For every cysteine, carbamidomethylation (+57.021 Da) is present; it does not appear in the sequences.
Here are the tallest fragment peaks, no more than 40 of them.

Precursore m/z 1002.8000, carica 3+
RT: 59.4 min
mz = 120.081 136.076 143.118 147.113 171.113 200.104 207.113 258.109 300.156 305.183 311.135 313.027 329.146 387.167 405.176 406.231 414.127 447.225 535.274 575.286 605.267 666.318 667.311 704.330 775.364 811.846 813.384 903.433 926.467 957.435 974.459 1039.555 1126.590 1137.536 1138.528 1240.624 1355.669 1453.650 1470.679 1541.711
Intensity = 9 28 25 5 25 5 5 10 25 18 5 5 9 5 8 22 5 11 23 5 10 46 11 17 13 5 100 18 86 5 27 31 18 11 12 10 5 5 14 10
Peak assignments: 120.081 (imm F), 136.076 (imm Y), 143.118 (a1), 147.113 (y1), 171.113 (b1), 200.104 (AQ internal), 258.109 (QE internal), 305.183 (y3), 311.135 (QEA-H2O internal), 329.146 (QEA internal), 387.167 (FQE-H2O internal), 405.176 (FQE internal), 406.231 (y4), 535.274 (y5), 666.318 (y6), 813.384 (y7), 926.467 (y8), 1039.555 (y9), 1126.590 (y10), 1240.624 (y11), 1355.669 (y12), 1453.650 (y13-NH3), 1470.679 (y13), 1541.711 (y14)
Likeliest peptide: [Acetyl]-KRAVDFQEAQSYADDNSLLFMETSAK
Confidence in the match: good
Precursor error: -9.8 ppm
Share of listed intensity explained: 74%
Bond coverage: 14 of 25
From protein: Ras-related protein Rab-5A (RAB5A, P20339)
Position in protein: 140-165

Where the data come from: Material from Homo sapiens was analysed. Fragmentation method: HCD.